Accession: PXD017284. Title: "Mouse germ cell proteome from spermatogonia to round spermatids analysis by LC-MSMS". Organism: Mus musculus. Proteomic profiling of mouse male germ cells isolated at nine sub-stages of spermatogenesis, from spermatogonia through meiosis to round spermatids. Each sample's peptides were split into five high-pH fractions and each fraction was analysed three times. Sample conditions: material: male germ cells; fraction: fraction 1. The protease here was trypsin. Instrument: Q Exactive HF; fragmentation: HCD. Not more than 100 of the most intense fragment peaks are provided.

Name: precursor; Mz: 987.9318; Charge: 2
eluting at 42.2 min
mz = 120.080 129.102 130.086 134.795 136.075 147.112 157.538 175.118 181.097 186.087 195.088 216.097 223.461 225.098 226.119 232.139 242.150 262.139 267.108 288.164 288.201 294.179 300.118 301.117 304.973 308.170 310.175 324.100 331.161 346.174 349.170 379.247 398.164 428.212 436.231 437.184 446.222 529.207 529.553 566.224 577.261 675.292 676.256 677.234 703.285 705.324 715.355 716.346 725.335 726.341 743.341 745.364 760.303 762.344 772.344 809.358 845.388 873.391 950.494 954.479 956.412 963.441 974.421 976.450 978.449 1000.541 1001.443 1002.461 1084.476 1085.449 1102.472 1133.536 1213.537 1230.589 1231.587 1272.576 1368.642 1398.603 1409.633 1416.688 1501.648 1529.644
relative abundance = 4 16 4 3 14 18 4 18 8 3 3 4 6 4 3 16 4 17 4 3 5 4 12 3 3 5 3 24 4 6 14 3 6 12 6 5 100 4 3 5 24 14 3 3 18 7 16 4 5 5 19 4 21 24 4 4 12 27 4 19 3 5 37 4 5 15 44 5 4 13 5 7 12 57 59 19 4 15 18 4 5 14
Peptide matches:
1. KSGKEC[+57.0215]SLVDM[+15.9949]M[+15.9949]MPSDK - 90%
Mass error: -3.9 ppm | Share of listed intensity explained: 26% | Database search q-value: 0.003 | Protein: Centriole and centriolar satellite protein OFD1 (Ofd1, Q80Z25) | Location: 985-1001 | Organism: Mus musculus | Neutral mass: 1973.849 Da
Peaks accounted for:
129.10  y1-H2O
130.09  y1-NH3
147.11  y1
262.14  y2
300.12  int PSD
331.16  y3-H2O
349.17  y3
428.21  y4-H2O
446.22  y4
577.26  y5
1398.60  b12
1501.65  a13
1529.64  b13
Another precursor seems to contribute: GAGLGYSHPGLGSSEEIEGR [z=2] - y1 175.12, b3 186.09, y2 232.14, b8 743.34, y9 963.44, y11 1133.54, y12 1230.59